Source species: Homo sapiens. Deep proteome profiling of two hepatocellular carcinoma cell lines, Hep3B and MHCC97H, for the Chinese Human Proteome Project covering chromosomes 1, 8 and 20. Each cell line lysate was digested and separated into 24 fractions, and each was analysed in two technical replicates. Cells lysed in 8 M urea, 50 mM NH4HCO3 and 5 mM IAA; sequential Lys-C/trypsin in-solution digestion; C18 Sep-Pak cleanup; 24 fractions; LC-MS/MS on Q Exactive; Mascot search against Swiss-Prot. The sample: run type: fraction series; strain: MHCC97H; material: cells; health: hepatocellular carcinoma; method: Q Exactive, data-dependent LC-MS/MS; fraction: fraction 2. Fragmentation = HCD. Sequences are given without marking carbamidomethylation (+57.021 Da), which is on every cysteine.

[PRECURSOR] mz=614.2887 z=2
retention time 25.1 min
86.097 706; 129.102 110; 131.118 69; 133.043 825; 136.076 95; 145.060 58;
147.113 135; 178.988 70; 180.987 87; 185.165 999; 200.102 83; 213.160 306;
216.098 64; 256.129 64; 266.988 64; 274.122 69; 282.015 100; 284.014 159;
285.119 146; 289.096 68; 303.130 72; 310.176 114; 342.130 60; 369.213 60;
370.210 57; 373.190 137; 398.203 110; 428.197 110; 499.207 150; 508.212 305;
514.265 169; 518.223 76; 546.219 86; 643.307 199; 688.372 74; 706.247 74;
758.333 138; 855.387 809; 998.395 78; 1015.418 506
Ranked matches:
1. VICPDEGFYK, probability 99%
PTMs: only the fixed ones; Formula: C56H82N12O17S; Calculated mass: 1226.5642 Da; Share of listed intensity explained: 80%; Bond coverage: 7 of 9; Protein: NEDD8-conjugating enzyme Ubc12 (UBE2M, P61081); Organism: Homo sapiens; Order taken from the database: V1-I2, G7-F8
Annotated peaks:
86.097 → imm. L/I
129.102 → y1-H2O+
133.043 → imm. C(cam)
136.076 → imm. Y
147.113 → y1+
185.165 → a2+
213.160 → b2+
274.122 → internal IC
310.176 → y2+
342.130 → internal PDE
373.190 → b3+
428.197 → y7++
499.207 → y8-H2O++
508.212 → y8++
514.265 → y4+
546.219 → internal PDEGF
643.307 → y5+
758.333 → y6+
855.387 → y7+
998.395 → y8-NH3+
1015.418 → y8+